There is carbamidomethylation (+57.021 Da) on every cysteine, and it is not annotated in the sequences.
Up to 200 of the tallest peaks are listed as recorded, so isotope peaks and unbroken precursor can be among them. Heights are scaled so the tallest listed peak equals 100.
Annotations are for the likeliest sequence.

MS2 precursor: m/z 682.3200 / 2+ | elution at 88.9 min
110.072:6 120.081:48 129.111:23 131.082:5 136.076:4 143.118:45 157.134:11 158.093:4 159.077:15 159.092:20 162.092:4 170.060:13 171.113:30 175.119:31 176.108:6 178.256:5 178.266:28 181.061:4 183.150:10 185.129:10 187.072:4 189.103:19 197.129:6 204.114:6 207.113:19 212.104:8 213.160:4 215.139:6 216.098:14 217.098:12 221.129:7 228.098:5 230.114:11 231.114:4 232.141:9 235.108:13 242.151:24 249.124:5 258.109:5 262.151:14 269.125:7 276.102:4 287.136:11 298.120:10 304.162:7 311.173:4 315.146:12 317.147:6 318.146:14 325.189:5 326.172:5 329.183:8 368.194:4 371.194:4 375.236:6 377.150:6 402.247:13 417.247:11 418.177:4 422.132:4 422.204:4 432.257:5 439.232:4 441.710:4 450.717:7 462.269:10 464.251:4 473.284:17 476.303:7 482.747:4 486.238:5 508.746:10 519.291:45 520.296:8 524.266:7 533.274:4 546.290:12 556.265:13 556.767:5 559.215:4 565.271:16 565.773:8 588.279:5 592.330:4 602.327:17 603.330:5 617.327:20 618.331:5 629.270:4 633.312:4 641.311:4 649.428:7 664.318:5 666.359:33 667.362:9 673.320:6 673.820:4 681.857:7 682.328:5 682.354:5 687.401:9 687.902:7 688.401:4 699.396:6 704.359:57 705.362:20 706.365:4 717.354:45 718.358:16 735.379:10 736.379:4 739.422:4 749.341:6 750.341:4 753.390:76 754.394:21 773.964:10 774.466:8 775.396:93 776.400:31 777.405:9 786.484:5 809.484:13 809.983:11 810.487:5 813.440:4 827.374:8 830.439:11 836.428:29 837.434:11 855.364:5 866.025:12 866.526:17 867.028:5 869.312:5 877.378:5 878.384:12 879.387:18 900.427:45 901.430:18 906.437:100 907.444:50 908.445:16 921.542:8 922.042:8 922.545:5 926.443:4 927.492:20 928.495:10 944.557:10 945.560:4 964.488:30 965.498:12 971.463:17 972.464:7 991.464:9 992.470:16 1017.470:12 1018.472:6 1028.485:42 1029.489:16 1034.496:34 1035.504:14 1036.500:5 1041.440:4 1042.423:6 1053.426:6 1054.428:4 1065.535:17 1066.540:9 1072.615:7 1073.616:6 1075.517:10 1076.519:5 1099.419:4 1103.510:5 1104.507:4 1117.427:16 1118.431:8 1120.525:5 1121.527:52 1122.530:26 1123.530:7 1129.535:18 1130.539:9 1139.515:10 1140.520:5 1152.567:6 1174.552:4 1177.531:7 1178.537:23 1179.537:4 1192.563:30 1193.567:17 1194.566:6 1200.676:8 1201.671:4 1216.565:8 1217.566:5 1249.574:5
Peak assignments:
753.390: y7
120.081: immonium F
519.291: y5
900.427: y8
1028.485: y10
666.359: y6
175.119: y1
964.488: y10-CH4SO
836.428: y8-CH4SO
754.394: y7 isotope
207.113: a2
1129.535: y11
901.430: y8 isotope
971.463: y9
1065.535: y11-CH4SO
565.271: y11^2+
1029.489: y10 isotope
262.151: y2
318.146: b3-H2O
556.265: y11-H2O^2+
235.108: b2
965.498: y10-CH4SO isotope
217.098: b2-H2O
837.434: y8-CH4SO isotope
230.114: int. TGA
735.379: y7-H2O
462.269: y4
1130.539: y11 isotope
667.362: y6 isotope
1066.540: y11-CH4SO isotope
212.104: int. TGA-H2O
520.296: y5 isotope
1216.565: y12
565.773: y11^2+ isotope
450.717: y8^2+
972.464: y9 isotope
375.236: y3
377.150: int. TGAM[Oxidation]
317.147: int. STGA
1152.567: y12-CH4SO
673.320: precursor-H2O^2+
556.767: y11-H2O^2+ isotope
486.238: y9^2+
1217.566: y12 isotope
736.379: y7-H2O isotope
368.194: y7-H2O^2+
158.093: y1-NH3
276.102: int. GAM[Oxidation]
673.820: precursor-H2O^2+ isotope
533.274: y11-CH4SO^2+
441.710: y8-H2O^2+
Candidate: FSTGAM[Oxidation]SFGSISR, 0.99
Elemental formula: C58H90N16O20S
Calculated mass: 1362.6238 Da
Precursor error: +1.2 ppm
Backbone bonds with an ion: 12 of 12
Protein match: Glutamate synthase [NADPH] large chain (gltB, Q2K4B4)
Species: Rhizobium etli
Precursor neutral mass: 1362.625 Da
Residues the ladder does not order: none

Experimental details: Organism of origin: Rhizobium etli CFN 42. Sample details: strain: CFN42; material: free-living cells; setting: free-living culture; time: 6 h growth; medium: minimal medium with ammonium chloride and succinate. Peptides were produced with trypsin as the protease. Fragmentation: HCD; instrument: LTQ.